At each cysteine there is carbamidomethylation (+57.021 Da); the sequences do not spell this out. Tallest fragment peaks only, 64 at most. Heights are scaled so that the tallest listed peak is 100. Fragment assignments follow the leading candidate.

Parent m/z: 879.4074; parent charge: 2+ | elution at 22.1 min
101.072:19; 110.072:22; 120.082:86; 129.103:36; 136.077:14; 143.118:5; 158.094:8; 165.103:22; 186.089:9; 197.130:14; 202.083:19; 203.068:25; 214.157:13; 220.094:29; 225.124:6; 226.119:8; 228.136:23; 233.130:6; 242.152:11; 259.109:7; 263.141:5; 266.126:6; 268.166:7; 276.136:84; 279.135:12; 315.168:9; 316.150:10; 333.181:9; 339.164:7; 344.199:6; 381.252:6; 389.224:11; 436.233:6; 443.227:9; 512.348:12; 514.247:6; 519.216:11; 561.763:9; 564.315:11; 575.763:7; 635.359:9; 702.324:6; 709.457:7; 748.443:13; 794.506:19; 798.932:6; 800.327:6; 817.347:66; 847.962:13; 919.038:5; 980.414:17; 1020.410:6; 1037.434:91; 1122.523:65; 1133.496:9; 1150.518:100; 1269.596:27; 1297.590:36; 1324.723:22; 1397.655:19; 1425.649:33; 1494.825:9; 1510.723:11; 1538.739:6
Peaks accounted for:
101.072  imm Q
120.082  imm F
136.077  imm Y
158.094  a2+
186.089  b2+
202.083  y2-H2O+
203.068  y2-NH3+
214.157  int QI-CO
220.094  y2+
228.136  int IN
242.152  int QI
276.136  int FQ
315.168  y3-H2O+
316.150  y3-NH3+
333.181  y3+
389.224  int IFQ
443.227  y4-H2O+
514.247  b5+
519.216  b10++
575.763  b11++
702.324  b7+
800.327  b8-NH3+
817.347  b8+
980.414  b9+
1020.410  b10-NH3+
1037.434  b10+
1122.523  a11+
1133.496  b11-NH3+
1150.518  b11+
1269.596  a12+
1297.590  b12+
1397.655  a13+
1425.649  b13+
1510.723  a14+
1538.739  b14+
Best hit: NAGDRSTDYGIFQINS
Probability correct: 0.99
Could also be: none close
Mass error: -0.8 ppm
Matched intensity: 74%
Bond coverage: 10 of 15
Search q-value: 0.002
Taxon: Homo sapiens
Neutral mass: 1756.800 Da
Residues whose order the peaks leave open: N1-A2, G3-R5, S6-T7, N15-S16

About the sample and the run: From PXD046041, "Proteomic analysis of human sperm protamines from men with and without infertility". The material is from Homo sapiens. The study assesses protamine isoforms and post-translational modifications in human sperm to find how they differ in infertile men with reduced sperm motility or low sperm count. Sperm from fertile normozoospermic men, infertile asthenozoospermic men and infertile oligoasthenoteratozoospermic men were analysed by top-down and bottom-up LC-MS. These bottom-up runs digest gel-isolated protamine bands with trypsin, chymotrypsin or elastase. Conditions of this sample: material: sperm; extract: acid-extracted protamines, gel bands of protamine 1 and 2. Digested with chymotrypsin. MS used: Orbitrap Fusion Lumos.